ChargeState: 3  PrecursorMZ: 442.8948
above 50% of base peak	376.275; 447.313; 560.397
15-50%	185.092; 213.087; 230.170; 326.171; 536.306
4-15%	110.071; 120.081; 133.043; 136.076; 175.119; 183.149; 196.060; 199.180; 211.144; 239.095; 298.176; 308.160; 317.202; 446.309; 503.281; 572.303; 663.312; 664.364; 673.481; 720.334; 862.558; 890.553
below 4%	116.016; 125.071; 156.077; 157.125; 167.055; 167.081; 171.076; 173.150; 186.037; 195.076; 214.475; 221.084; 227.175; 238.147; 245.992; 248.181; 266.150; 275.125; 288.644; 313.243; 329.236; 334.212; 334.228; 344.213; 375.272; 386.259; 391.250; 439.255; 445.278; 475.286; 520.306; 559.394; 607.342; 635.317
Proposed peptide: [TMT6plex]-SWC[Carbamidomethyl]GAC[Carbamidomethyl]K[TMT6plex]
Assignment confidence: 99%
Elemental formula: C51[13C]8H93N13[15N]2O15S2 | Theoretical neutral mass: 1325.6626 Da | Bonds covered: 6 of 6
What each peak is:
* 376.28 = y1+
* 536.31 = y2+
* 607.34 = y3+
* 664.36 = y4+
* 317.20 = b1+
* 503.28 = b2+
* 663.31 = b3+
* 720.33 = b4+
* 475.29 = a2+
* 635.32 = a3+
* 133.04 = immonium C(cam)
* 230.17 = tag ion

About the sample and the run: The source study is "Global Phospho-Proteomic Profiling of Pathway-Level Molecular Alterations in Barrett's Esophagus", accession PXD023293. The sample was prepared from Homo sapiens. Experimental condition: material: esophageal biopsy; multiplexed: Barrett's esophagus, paired adjacent normal and non-Barrett's control biopsies. The proteins were cleaved with trypsin. For these measurements the instrument was Q Exactive HF-X. Multiply charged fragments may be listed at their singly charged m/z, since the data were charge-deconvoluted.